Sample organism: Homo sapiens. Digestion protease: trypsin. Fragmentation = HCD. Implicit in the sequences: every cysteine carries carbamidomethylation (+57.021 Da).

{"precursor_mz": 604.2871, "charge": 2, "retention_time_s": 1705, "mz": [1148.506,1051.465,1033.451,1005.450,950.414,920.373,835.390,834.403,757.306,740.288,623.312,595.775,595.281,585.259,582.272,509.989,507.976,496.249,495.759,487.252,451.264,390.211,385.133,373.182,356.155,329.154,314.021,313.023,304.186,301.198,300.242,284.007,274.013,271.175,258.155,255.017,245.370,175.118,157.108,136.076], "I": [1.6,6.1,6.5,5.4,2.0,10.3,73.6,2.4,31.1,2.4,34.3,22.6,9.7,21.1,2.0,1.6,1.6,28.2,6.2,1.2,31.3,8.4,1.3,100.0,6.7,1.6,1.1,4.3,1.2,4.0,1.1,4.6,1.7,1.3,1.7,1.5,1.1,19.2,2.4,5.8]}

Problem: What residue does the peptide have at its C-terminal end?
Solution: Arginine (R).

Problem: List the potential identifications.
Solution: RTDPN(+0.98)GDYIR
Match probability: 0.99
Not ruled out: none found

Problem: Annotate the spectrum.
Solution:
136.076 → imm. Y
157.108 → y1-H2O
175.118 → y1
258.155 → b2
271.175 → y2-NH3
356.155 → b3-NH3
373.182 → b3
385.133 → int DPN(+0.98)G
451.264 → y3
585.259 → b5
595.281 → p-H2O^2+
595.775 → p-NH3^2+
623.312 → y5
740.288 → b7-NH3
757.306 → b7
835.390 → y7
920.373 → b8
950.414 → y8
1033.451 → b9
1051.465 → y9

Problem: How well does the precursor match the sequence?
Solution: With a calculated m/z of 604.2887, the error comes to -2.7 ppm.